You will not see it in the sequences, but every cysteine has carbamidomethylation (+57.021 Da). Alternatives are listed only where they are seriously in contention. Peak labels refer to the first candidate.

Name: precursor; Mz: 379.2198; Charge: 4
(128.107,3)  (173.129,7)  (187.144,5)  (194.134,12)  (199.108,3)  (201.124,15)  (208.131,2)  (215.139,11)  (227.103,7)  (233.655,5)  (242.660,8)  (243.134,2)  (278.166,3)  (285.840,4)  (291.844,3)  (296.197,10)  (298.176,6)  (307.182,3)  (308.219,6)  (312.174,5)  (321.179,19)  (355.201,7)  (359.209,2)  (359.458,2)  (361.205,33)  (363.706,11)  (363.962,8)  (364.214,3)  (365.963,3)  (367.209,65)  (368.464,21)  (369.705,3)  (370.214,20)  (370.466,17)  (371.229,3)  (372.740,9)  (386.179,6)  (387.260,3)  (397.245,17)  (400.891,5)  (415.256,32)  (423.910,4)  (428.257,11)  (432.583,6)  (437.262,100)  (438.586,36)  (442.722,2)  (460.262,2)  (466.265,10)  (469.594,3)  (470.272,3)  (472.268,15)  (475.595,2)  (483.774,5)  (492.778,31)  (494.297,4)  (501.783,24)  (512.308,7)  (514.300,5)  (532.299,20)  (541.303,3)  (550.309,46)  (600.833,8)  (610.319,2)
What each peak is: 308.219 [y5 2+]; 372.740 [y6 2+]; 437.262 [y7 2+]; 291.844 [y7 3+]; 501.783 [y8 2+]; 550.309 [y9 2+]; 367.209 [y9 3+]; 600.833 [y10 2+]; 400.891 [y10 3+]; 438.586 [y11 3+]; 472.268 [y12 3+]; 201.124 [b2]; 415.256 [b4]; 512.308 [b5]; 428.257 [y7-H2O 2+]; 492.778 [y8-H2O 2+]; 541.303 [y9-H2O 2+]; 296.197 [b3-H2O]; 397.245 [b4-H2O]; 494.297 [b5-H2O]; 173.129 [a2]; 387.260 [a4]; 187.144 [internal TL-CO]; 199.108 [internal TP]; 215.139 [internal TL]; 227.103 [internal PE]; 470.272 [internal EARL]
Candidate peptides:
  VTLTPEEEARLKK (confidence 0.99)
Elemental formula: C66H116N18O22 | Intensity explained: 64% | Bond coverage: 8 of 12 | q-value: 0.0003 | Organism: Mus musculus | Precursor neutral mass: 1512.850 Da

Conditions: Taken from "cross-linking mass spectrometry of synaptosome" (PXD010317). The biological material was derived from Mus musculus. Experimental condition: run type: fraction series; strain: C57BL/6; material: hippocampus; extract: synaptosome fraction; treatment: DSSO cross-linking; fraction: SCX fraction 19. Proteins were cut into peptides with trypsin. The spectra come from LTQ Orbitrap Elite, and fragmentation was by CID.